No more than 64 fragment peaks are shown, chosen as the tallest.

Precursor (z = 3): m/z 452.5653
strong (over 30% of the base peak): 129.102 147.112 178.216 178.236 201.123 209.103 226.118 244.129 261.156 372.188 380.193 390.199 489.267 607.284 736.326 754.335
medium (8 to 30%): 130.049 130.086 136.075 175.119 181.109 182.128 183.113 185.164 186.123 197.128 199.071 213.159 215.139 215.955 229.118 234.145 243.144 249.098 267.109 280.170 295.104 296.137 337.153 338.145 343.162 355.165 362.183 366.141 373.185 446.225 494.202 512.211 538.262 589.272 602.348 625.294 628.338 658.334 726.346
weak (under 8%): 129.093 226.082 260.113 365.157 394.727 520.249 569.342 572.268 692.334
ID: LEHASSEIVENK [0.99]
Modified residues: none
Molecular formula: C57H94N16O22
Theoretical neutral mass: 1354.6729 Da
Bonds covered: 9 of 11
Observed mass: 1354.674 Da
Order taken from the database: L1-H3
Peaks accounted for: 147.112 y1+; 261.156 y2+; 390.199 y3+; 489.267 y4+; 602.348 y5+; 380.193 b3+; 226.118 b4++; 538.262 b5+; 625.294 b6+; 754.335 b7+; 129.102 y1-H2O+; 130.086 y1-NH3+; 243.144 y2-H2O+; 244.129 y2-NH3+; 372.188 y3-H2O+; 362.183 b3-H2O+; 520.249 b5-H2O+; 607.284 b6-H2O+; 736.326 b7-H2O+; 215.139 a2+; 726.346 a7+; 181.109 int. HA-CO; 185.164 int. IV-CO; 201.123 int. VE-CO; 209.103 int. HA; 213.159 int. IV; 229.118 int. VE; 249.098 int. EH-H2O; 267.109 int. EH; 296.137 int. HAS; 338.145 int. EHA; 343.162 int. VEN

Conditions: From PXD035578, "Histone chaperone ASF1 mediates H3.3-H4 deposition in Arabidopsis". The analysed material came from Arabidopsis thaliana. The study asks whether the Arabidopsis histone chaperone ASF1 works with the HIRA (H3.3) or CAF-1 (H3.1) deposition pathway. Immunoprecipitation-mass spectrometry of tagged ASF1A and ASF1B from inflorescences identified interacting proteins, alongside genetic, chromatin and transcriptomic analyses of asf1 mutants. Co-immunoprecipitation of epitope-tagged ASF1 from young inflorescences; urea digestion with Lys-C and trypsin; C18 desalting; 140 min nano-LC gradient on an in-house ReproSil C18 column; Orbitrap Fusion/Lumos MS/MS. Experimental condition: strain: Col-0; method: IP-MS, 140 min gradient, Orbitrap. The enzyme used for digestion was trypsin. Dissociation method: HCD.